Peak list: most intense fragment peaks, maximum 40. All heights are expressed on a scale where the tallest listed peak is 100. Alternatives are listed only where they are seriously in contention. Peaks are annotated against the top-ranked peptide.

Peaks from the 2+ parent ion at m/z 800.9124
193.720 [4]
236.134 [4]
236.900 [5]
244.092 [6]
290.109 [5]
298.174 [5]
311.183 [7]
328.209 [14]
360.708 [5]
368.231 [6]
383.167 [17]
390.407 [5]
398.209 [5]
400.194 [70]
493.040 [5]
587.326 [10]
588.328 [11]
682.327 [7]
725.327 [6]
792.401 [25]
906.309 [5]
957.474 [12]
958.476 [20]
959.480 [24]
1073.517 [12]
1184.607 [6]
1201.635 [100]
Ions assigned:
- y_12, 1201.635
- b_4, 400.194
- b_7, 682.327
- b_8^2, 398.209
- y_12-17, 1184.607
- b_4-17, 383.167
- parent-17^2, 792.401
- int. AGD, 244.092
Hits:
#1 RAGDPANLVATSAMAR	60%
Precursor neutral mass: 1599.810 Da

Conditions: Taxonomy: Chlorobaculum tepidum TLS. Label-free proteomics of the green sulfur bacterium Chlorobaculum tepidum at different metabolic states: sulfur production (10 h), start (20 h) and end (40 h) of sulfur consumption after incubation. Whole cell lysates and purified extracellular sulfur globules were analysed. Recorded for this sample: material: whole cell lysate; time: 20 hours post incubation. Proteins were cut into peptides with trypsin. Precursor fragmentation: HCD.